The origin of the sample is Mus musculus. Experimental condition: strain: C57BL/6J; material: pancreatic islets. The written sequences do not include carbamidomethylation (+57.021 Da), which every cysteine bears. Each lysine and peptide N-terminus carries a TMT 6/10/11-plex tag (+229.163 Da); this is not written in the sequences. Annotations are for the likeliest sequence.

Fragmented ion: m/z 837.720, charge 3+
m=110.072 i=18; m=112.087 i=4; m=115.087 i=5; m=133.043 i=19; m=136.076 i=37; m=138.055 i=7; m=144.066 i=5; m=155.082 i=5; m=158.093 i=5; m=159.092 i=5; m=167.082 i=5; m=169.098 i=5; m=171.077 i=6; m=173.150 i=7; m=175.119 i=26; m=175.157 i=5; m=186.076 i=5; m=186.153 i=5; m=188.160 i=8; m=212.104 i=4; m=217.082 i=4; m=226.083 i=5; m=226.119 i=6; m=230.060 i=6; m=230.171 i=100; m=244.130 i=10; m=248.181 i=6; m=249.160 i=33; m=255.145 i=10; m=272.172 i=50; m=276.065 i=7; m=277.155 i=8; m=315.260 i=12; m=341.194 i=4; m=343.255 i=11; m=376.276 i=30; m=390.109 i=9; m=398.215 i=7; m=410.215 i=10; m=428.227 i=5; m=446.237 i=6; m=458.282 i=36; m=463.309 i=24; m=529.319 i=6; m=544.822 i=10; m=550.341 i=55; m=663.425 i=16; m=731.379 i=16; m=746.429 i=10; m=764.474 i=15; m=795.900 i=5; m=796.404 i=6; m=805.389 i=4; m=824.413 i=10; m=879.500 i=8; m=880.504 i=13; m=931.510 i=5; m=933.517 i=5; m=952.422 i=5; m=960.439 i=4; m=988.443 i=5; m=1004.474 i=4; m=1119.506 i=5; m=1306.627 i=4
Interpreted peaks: none made
Best candidate: no peptide assigned